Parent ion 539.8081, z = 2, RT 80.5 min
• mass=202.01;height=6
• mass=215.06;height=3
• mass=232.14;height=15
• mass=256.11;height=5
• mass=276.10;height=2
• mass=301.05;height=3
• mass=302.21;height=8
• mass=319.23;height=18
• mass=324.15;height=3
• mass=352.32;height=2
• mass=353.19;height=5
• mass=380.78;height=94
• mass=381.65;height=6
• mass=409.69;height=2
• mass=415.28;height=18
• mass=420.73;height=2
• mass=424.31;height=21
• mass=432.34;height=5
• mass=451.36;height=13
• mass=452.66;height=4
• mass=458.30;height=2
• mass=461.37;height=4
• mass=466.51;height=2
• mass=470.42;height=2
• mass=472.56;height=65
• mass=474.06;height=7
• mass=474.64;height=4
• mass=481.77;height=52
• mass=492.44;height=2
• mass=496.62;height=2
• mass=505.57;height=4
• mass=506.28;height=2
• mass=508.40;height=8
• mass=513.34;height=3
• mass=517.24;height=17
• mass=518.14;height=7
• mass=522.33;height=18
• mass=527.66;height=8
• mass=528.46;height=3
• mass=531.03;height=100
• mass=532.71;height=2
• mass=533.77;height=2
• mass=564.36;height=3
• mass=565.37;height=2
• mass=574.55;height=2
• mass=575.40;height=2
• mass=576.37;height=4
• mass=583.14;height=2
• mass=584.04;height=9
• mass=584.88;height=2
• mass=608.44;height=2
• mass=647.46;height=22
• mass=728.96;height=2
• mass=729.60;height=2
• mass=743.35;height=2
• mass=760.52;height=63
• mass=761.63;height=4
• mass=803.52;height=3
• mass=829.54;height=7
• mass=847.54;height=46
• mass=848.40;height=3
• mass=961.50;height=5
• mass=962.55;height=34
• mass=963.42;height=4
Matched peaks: 215.06: y2-NH3 | 232.14: y2 | 302.21: y3-NH3 | 319.23: y3 | 415.28: y4-NH3 | 432.34: y4 | 461.37: b2 | 531.03: p-H2O^2 | 576.37: b3 | 647.46: b4 | 760.52: b5 | 761.63: b5 13C | 829.54: b6-H2O | 847.54: b6 | 848.40: b6 13C | 961.50: b7
Matches: {"(+304.21)-GVDALSNV": 0.99}
Mass error: +2.4 ppm
Observed mass: 1077.602 Da

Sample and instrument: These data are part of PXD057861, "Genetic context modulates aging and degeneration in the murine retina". Source organism: Mus musculus. Sample conditions: material: retina; mixed conditions: nine mouse strains at 4, 12 and 18 months, both sexes, plus pooled carrier channel. The digestion used trypsin. Run on Orbitrap Eclipse, fragmented with CID. Fragment masses are of low resolution, good to about 0.5 m/z.